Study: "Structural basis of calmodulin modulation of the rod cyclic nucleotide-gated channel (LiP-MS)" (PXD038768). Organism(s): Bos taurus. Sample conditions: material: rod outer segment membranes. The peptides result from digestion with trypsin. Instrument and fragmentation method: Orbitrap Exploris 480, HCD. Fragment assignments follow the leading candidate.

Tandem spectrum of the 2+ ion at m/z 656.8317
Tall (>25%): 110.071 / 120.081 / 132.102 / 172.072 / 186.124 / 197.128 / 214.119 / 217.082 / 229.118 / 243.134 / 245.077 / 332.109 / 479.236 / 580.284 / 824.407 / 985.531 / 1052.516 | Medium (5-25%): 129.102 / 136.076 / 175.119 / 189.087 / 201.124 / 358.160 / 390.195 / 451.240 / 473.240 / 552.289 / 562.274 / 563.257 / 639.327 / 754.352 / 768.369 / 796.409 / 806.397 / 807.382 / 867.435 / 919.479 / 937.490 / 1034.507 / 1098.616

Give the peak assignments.
y1 (132.102), b2 (172.072), b5 (479.236), b6 (580.284), b8 (824.407), b9 (937.490), b10 (1052.516), y2-18 (243.134), y3-18 (358.160), b6-18 (562.274), b6-17 (563.257), b8-18 (806.397), b8-17 (807.382), b9-18 (919.479), b10-18 (1034.507), a5 (451.240), a6 (552.289), a8 (796.409), internal-ID-28 (201.124), internal-DE-28 (217.082), internal-ID (229.118), internal-DE (245.077), internal-PFID (473.240), imm. H (110.071), imm. F (120.081)

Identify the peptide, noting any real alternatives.
GNLGHTPFIDEL
How sure: 0.99

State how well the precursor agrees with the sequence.
The error is +2.2 ppm relative to the theoretical m/z of 656.8302.

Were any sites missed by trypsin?
Missed sites: 0.

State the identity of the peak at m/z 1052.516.
The signal at m/z 1052.516 corresponds to b10, namely the first 10 residues (GNLGHTPFID), charge 1+.